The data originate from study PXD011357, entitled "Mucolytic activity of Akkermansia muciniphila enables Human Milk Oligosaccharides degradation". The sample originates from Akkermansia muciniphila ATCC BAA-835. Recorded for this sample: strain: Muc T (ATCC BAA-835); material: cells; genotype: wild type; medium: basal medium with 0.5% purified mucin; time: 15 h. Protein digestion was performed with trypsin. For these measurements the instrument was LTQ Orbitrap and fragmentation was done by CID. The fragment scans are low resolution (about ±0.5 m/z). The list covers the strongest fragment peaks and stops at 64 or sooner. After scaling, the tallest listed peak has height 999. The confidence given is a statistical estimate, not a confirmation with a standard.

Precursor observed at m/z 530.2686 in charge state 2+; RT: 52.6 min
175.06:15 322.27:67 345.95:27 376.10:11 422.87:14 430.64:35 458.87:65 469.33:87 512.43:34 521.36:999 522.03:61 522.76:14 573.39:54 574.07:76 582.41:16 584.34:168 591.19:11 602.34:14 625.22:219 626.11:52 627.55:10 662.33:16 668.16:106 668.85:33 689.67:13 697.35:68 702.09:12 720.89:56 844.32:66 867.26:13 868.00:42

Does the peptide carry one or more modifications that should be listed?
Nope.

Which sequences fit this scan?
QSFLDFFR (prob. 99%)

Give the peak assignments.
y2: 322.27
y3: 469.33
p-H2O++: 521.36
b5-H2O: 573.39
y4: 584.34
y5: 697.35
y6: 844.32

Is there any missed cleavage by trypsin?
None present.

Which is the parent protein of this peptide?
Alanine--tRNA ligase (alaS, B2UKT4), residues 9 to 16.

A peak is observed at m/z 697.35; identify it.
Peak m/z 697.35 -> y5: the last 5 residues (LDFFR), charge 1+.